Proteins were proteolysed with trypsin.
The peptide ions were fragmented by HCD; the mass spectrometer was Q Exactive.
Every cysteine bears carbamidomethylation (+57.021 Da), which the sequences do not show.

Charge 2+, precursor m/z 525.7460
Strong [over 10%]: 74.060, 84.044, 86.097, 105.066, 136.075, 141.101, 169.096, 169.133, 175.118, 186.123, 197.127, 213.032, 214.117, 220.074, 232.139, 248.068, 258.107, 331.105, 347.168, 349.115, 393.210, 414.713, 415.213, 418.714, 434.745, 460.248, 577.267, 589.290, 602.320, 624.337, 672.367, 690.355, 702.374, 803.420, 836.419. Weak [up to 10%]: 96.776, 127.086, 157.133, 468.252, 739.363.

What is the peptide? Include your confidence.
#1 SCTIEIDGR [99%]

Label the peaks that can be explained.
175.118,y1
232.139,y2
347.168,y3
460.248,y4
589.290,y5
702.374,y6
803.420,y7
248.068,b2
349.115,b3
393.210,y7-H2O^2+
331.105,b3-H2O
220.074,a2
74.060,T immonium
84.044,E-H2O immonium
86.097,L/I immonium

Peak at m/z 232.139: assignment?
m/z 232.139 is identified as y2, representing the last 2 residues (GR), charge 1+.

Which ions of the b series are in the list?
b2 and b3.

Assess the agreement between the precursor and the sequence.
Calc. m/z 525.7479, error -3.5 ppm.